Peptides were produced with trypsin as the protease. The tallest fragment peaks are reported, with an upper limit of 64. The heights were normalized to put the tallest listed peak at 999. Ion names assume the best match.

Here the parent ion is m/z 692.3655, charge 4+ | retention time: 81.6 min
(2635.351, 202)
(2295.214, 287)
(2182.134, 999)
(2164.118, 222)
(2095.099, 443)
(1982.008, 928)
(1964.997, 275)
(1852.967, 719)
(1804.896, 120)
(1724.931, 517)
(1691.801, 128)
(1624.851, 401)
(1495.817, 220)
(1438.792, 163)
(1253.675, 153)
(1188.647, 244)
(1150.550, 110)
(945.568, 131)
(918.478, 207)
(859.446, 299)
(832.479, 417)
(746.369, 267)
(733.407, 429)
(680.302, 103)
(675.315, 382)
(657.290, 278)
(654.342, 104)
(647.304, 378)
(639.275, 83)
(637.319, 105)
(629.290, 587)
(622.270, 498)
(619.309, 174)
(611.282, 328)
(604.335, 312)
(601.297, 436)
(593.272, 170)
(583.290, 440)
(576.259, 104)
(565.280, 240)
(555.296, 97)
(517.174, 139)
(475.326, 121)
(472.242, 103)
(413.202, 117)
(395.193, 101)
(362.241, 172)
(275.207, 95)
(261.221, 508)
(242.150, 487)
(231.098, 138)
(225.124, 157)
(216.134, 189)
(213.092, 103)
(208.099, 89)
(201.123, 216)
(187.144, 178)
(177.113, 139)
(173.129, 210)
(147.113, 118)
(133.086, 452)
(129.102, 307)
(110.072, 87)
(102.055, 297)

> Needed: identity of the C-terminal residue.
The residue is lysine (K).

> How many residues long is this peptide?
A total of 24 residues.

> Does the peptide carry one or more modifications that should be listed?
Negative.

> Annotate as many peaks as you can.
y19: 2182.134
y17: 1982.008
y16: 1852.967
b2: 242.150
y18: 2095.099
y6: 733.407
y7: 832.479
y14: 1624.851
y1-18: 129.102
immonium E: 102.055
y20: 2295.214
y17-17: 1964.997
y10: 1188.647
y19-18: 2164.118
y13: 1495.817
LS internal: 201.123
LS-28 internal: 173.129
y16-17^2: 918.478
y23-18: 2635.351
SK internal: 216.134
y3: 362.241
y12: 1438.792
b2-17: 225.124
ET internal: 231.098
y8: 945.568
y4: 475.326
y1: 147.113
b6-18: 654.342
b4: 472.242
y2: 275.207
immonium H: 110.072

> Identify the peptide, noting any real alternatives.
LQETLSLEEVEGHLNEIVEEISKK
Chance of being right: 99%

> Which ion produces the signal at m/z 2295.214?
m/z 2295.214 is assigned as y20, that is, the last 20 residues (LSLEEVEGHLNEIVEEISKK), charge 1+.

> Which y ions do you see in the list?
y1, y2, y3, y4, y6, y7, y8, y10, y12, y13, y14, y16, y17, y18, y19 and y20.

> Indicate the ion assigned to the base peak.
That's y19 at m/z 2182.134, in other words the last 19 residues (SLEEVEGHLNEIVEEISKK), charge 1+.

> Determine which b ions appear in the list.
b2 and b4.